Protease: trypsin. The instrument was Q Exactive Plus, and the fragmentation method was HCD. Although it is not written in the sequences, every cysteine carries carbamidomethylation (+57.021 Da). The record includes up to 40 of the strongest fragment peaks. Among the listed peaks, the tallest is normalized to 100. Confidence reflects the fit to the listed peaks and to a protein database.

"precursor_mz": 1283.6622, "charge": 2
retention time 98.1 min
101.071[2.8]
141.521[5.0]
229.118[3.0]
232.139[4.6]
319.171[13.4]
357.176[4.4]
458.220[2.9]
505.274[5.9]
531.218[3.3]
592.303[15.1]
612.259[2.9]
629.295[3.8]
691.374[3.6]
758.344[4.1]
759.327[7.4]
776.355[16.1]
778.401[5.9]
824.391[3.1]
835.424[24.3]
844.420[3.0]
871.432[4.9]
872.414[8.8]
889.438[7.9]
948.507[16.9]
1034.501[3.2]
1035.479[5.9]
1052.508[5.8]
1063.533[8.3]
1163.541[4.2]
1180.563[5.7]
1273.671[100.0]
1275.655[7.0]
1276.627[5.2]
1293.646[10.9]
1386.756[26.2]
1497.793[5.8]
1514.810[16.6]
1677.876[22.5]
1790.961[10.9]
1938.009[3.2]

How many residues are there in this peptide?
Residues: 24.

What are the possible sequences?
DLQTGNFLYQLPLDIGSVSSVSGR, probability 0.99

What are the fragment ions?
232.139 (y2+); 319.171 (y3+); 505.274 (y5+); 592.303 (y6+); 691.374 (y7+); 778.401 (y8+); 835.424 (y9+); 948.507 (y10+); 1063.533 (y11+); 1273.671 (y13+); 1386.756 (y14+); 1514.810 (y15+); 1677.876 (y16+); 1790.961 (y17+); 229.118 (b2+); 357.176 (b3+); 458.220 (b4+); 776.355 (b7+); 889.438 (b8+); 1052.508 (b9+); 1180.563 (b10+); 1293.646 (b11+); 1497.793 (y15-NH3+); 612.259 (b6-NH3+); 758.344 (b7-H2O+); 759.327 (b7-NH3+); 871.432 (b8-H2O+); 872.414 (b8-NH3+); 1034.501 (b9-H2O+); 1035.479 (b9-NH3+); 1163.541 (b10-NH3+); 1276.627 (b11-NH3+); 101.071 (imm Q)